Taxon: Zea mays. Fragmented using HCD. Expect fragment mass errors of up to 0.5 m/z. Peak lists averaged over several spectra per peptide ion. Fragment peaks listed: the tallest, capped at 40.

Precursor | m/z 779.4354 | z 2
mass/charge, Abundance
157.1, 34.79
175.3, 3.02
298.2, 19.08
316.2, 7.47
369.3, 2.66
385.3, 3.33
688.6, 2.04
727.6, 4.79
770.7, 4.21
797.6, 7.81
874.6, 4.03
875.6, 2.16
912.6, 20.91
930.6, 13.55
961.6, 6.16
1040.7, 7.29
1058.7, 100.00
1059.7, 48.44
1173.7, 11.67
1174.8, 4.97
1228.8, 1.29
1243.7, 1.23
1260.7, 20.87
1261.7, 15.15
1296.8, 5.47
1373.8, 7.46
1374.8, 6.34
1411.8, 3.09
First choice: ALLSDPSFRPLVDK
Estimated confidence: high
Molecular formula: C71H116N18O21
Theoretical neutral mass: 1556.8562 Da
Share of listed intensity explained: 84%
Order taken from the database: A1-L2, R9-V12
Peak identities: {"157.1": "a2", "298.2": "b3", "385.3": "b4", "727.6": "y6", "770.7": "prec-H2O^2", "874.6": "y7", "875.6": "y7 13C", "961.6": "y8", "1040.7": "y9-H2O", "1058.7": "y9", "1059.7": "y9 13C", "1173.7": "y10", "1174.8": "y10 13C", "1243.7": "y11-NH3", "1260.7": "y11", "1261.7": "y11 13C", "1296.8": "b12", "1373.8": "y12", "1374.8": "y12 13C", "1411.8": "b13"}